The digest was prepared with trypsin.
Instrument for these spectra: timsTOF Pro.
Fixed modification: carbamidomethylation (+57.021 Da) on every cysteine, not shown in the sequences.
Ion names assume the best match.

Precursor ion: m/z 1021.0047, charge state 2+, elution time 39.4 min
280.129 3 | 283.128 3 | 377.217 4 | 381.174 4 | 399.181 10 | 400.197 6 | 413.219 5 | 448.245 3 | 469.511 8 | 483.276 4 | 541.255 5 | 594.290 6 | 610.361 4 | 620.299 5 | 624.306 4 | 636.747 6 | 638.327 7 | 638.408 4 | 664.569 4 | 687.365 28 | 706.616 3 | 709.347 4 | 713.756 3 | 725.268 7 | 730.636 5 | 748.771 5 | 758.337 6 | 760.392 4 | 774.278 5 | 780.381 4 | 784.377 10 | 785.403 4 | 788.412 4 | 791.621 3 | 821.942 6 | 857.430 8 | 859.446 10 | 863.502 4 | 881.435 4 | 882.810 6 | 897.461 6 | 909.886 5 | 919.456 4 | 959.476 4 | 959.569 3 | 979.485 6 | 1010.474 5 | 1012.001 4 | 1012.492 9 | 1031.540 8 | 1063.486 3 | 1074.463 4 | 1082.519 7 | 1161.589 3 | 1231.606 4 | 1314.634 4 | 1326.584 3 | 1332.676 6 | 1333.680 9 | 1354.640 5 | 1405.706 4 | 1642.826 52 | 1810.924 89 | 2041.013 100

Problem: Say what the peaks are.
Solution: 381.174: b4-H2O, 399.181: b4, 448.245: y4, 620.299: b7-H2O, 638.327: b7, 687.365: y7, 709.347: b8, 788.412: y8, 857.430: y19++, 859.446: y9, 881.435: b10, 897.461: y20-NH3++, 1010.474: b11, 1012.001: precursor-H2O++, 1012.492: precursor-NH3++, 1031.540: y11, 1063.486: b12-H2O, 1231.606: y13, 1314.634: y14-H2O, 1332.676: y14, 1354.640: b15, 1642.826: y18, 1810.924: y20, 2041.013: precursor

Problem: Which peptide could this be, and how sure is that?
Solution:
* TEPAPAAATAEATATPAAATEK, secure

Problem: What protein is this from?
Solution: Vesicle amine transport 1 (vat1, A0A8C9YRW3, Sander lucioperca), residues 33 to 54.